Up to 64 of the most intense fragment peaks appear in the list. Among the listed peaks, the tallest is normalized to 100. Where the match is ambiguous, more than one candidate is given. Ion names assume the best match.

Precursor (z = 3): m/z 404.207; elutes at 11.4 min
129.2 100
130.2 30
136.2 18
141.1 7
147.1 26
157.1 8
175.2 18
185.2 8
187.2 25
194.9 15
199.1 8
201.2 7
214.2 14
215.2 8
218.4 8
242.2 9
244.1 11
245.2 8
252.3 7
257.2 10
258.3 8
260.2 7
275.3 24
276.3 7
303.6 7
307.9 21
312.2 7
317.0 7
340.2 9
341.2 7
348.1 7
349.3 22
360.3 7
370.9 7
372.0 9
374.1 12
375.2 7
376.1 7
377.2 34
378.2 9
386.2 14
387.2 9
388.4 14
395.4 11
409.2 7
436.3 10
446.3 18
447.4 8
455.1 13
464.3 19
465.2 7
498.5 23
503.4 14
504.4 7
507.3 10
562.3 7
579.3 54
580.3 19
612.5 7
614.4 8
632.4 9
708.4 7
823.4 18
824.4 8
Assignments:
147.1 y1+
275.3 y2+
388.4 y3+
194.9 y3++
503.4 y4+
252.3 y4++
632.4 y5+
214.2 b2+
377.2 b3+
464.3 b4+
579.3 b5+
708.4 b6+
823.4 b7+
307.9 y5-H2O++
360.3 b3-NH3+
446.3 b4-H2O+
562.3 b5-NH3+
129.2 a1+
349.3 a3+
436.3 a4+
136.2 imm(Y)
378.2 b3+ M+1
465.2 b4+ M+1
580.3 b5+ M+1
824.4 b7+ M+1
First choice: RGYSDEDIKK
Estimated confidence: 99%
Competing matches: none found
Modified residues: none | Calculated monoisotopic mass: 1209.5990 Da | Cleavages seen: 8 of 9 | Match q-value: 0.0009 | Measured neutral mass: 1209.599 Da | Order taken from the database: R1-G2

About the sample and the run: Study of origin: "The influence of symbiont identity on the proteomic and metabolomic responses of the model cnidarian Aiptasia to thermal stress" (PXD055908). The origin of the sample is Exaiptasia diaphana. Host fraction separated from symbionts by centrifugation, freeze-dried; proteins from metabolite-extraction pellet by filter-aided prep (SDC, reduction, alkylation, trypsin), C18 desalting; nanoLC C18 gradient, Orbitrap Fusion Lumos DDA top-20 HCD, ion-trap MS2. Conditions of this sample: material: host tissue fraction (symbionts removed). The proteins had been digested by trypsin. Spectra were acquired by HCD fragmentation; the instrument was Orbitrap Fusion Lumos. Fragments were measured at unit resolution, so match them within 0.5 m/z.